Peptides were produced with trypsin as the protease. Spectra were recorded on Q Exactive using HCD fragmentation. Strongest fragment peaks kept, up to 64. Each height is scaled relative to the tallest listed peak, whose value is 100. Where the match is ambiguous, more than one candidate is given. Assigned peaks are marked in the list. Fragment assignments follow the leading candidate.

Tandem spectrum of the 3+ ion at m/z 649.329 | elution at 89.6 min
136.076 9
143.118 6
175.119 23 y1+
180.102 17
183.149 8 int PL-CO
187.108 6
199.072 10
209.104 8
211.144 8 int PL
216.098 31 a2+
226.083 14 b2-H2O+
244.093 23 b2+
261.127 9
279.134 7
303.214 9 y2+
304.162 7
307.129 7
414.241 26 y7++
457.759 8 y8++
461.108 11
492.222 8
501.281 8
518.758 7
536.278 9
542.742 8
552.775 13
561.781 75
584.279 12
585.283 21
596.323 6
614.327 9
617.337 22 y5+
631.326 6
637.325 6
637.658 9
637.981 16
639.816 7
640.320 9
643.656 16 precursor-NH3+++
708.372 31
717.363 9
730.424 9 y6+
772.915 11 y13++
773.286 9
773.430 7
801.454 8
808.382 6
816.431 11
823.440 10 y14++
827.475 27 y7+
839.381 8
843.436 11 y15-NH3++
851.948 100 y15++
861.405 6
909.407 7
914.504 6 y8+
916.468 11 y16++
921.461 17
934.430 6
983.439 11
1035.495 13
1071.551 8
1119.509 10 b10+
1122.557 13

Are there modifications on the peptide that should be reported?
The answer is no.

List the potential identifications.
1. NEGTERPFTSPLNAEKR (0.99)

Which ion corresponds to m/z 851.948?
The peak at m/z 851.948 is the ion y15++, which here means the last 15 residues (GTERPFTSPLNAEKR), charge 2+.

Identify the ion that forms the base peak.
m/z 851.948 is due to y15++, that is, the last 15 residues (GTERPFTSPLNAEKR), charge 2+.